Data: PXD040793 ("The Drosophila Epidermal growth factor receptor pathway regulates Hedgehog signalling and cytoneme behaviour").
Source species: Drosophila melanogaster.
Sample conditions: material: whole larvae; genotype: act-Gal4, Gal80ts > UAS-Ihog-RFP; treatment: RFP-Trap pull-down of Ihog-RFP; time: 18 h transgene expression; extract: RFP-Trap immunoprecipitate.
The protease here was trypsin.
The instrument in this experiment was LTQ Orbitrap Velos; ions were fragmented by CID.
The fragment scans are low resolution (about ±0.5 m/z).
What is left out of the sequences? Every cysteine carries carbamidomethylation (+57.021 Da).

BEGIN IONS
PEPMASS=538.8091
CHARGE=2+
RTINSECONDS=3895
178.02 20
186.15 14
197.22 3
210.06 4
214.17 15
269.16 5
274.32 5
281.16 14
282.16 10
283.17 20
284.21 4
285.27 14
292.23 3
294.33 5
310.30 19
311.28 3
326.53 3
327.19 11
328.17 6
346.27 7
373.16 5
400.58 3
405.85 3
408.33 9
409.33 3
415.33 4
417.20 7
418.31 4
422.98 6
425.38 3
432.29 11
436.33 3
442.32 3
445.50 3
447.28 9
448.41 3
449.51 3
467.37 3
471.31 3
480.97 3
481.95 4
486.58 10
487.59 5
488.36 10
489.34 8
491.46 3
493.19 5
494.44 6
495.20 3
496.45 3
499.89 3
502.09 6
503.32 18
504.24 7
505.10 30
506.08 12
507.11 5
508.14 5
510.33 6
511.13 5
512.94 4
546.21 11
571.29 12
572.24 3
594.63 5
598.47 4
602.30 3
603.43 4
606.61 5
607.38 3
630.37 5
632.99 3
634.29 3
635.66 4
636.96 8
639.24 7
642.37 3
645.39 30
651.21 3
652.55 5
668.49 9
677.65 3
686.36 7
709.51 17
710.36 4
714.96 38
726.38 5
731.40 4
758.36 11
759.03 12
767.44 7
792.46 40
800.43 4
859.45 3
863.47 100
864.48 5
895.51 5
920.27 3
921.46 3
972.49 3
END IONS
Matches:
- NVAFVVTGAAK, 0.99
Modified residues: none
Mass error: +1.0 ppm
Matched intensity: 34%
Bonds covered: 7 of 10
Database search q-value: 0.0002
From protein: Probable 6-phosphogluconolactonase (Pgls, Q9VZ64)
Protein positions: 190-200
Taxon: Drosophila melanogaster
Residues whose order the peaks leave open: N1-V2, G8-A9, A10-K11
Interpreted peaks:
863.47  y9
792.46  y8
645.39  y7
503.32  a5
214.17  b2
285.27  b3
186.15  a2
432.29  b4 or y9(2+)
546.21  y6
447.28  y5
346.27  y4
864.48  y9 isotope
630.37  b6
731.40  b7
448.41  y5 isotope
859.45  b9